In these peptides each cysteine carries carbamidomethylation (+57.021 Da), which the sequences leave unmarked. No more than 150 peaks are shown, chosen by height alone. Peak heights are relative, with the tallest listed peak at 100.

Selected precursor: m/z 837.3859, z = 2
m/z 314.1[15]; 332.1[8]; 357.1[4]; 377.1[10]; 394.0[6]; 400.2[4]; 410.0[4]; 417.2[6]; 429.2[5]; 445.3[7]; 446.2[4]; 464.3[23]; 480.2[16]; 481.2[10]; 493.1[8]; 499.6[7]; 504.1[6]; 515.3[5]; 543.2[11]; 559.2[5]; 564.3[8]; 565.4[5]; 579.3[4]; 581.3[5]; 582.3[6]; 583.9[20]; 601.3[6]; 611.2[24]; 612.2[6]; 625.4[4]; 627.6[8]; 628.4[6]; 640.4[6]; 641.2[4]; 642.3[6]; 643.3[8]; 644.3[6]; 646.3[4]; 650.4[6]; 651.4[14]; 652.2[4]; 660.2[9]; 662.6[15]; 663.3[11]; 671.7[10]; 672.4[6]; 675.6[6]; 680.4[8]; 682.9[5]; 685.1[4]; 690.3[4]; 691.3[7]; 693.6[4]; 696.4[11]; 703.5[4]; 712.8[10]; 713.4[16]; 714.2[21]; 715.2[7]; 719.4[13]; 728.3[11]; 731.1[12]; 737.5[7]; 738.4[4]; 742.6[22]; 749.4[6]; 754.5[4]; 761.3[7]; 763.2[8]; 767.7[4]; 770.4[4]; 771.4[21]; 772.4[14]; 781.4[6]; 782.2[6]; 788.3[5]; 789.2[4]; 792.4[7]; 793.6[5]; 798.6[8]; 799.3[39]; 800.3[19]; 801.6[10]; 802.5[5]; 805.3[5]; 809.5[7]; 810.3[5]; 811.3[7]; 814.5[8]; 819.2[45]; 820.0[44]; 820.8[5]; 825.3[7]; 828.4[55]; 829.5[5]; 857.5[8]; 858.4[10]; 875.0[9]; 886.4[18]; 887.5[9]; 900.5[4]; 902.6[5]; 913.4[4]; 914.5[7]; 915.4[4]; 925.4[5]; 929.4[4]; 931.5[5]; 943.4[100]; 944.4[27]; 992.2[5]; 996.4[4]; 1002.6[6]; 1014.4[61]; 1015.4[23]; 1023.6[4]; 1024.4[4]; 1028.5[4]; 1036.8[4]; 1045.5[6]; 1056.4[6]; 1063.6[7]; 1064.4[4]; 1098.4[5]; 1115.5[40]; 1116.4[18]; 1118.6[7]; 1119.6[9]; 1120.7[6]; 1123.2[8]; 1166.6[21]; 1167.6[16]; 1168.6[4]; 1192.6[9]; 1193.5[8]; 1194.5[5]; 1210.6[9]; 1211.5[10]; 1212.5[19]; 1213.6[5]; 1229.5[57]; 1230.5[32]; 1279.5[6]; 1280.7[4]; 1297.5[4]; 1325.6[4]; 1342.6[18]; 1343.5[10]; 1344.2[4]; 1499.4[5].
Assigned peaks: {"377.1": "y3 +SDR", "464.3": "y4 +S", "611.2": "y5 +F", "799.3": "y7 +GM", "886.4": "y8 +S", "943.4": "y9 +G", "1014.4": "y10 +A", "1115.5": "y11 +T", "1229.5": "y12 +N", "1342.6": "y13 +L", "671.7": "y13 2+", "728.3": "y14 2+ +I", "332.1": "b3 +MSI", "445.3": "b4 +L", "660.2": "b6 +NT", "788.3": "b8 +AG", "1063.6": "b11 +SGM", "1210.6": "b12 +F", "1297.5": "b13 +S", "925.4": "y9-H2O", "996.4": "y10-H2O", "1211.5": "y12-H2O", "1212.5": "y12-NH3", "1325.6": "y13-NH3", "314.1": "b3-H2O", "642.3": "b6-H2O", "643.3": "b6-NH3", "713.4": "b7-H2O", "714.2": "b7-NH3", "770.4": "b8-H2O", "771.4": "b8-NH3", "857.5": "b9-H2O", "858.4": "b9-NH3", "914.5": "b10-H2O", "1045.5": "b11-H2O", "1192.6": "b12-H2O", "1279.5": "b13-H2O", "417.2": "a4", "703.5": "a7", "828.4": "precursor-H2O 2+", "612.2": "y5 iso1", "715.2": "b7-NH3 iso1", "800.3": "y7 iso1", "887.5": "y8 iso1", "944.4": "y9 iso1", "1015.4": "y10 iso1", "1064.4": "b11 iso1", "1116.4": "y11 iso1", "1213.6": "y12-NH3 iso1", "1230.5": "y12 iso1", "1280.7": "b13-H2O iso1", "1343.5": "y13 iso1"}
Candidates:
* MSILNTAGSGMFSSDR (secure)
Elemental formula: C68H112N20O25S2
Error: +1.4 ppm
Cleavages seen: 11 of 15
Neutral mass: 1672.757 Da
Residues whose order the peaks leave open: M1-S2, G10-M11, S14-R16

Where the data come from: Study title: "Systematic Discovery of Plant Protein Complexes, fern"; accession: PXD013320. organism=Ceratopteris richardii. Proteins were subjected to digestion with trypsin. Measured on Orbitrap Fusion. Fragment masses are of low resolution, good to about 0.5 m/z.